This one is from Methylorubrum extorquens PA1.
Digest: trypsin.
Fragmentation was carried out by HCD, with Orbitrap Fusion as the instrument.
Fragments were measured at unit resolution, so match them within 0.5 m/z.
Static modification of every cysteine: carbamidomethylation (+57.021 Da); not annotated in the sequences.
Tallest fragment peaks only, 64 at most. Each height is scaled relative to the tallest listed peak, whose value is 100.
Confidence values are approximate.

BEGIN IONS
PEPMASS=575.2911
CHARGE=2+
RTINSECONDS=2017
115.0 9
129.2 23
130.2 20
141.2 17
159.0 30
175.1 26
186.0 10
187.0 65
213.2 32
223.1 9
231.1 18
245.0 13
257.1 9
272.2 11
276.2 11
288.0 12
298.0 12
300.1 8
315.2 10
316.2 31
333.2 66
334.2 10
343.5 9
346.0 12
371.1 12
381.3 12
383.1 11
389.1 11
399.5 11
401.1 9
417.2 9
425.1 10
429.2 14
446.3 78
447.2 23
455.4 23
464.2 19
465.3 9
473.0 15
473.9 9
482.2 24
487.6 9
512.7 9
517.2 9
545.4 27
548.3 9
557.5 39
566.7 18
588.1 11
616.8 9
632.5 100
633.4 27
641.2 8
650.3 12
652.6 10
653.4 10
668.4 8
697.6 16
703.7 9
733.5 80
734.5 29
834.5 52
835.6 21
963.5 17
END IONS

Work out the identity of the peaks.
175.1  y1 +R
276.2  y2 +T
333.2  y3 +G
446.3  y4 +L
545.4  y5 +V
632.5  y6 +S
733.5  y7 +T
834.5  y8 +T
963.5  y9 +E
187.0  b2 +AD
316.2  b3 +E
417.2  b4 +T
315.2  y3-H2O
298.0  b3-H2O
159.0  a2
288.0  a3
447.2  y4 iso1
633.4  y6 iso1
734.5  y7 iso1
835.6  y8 iso1

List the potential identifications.
ADETTSVLGTR - secure

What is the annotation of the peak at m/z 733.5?
Ion y7 is the peak at m/z 733.5: the last 7 residues (TSVLGTR), charge 1+.

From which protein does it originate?
Beta-ketoacyl-[acyl-carrier-protein] synthase III (fabH, A0A1S1P7V4), residues 51 to 61.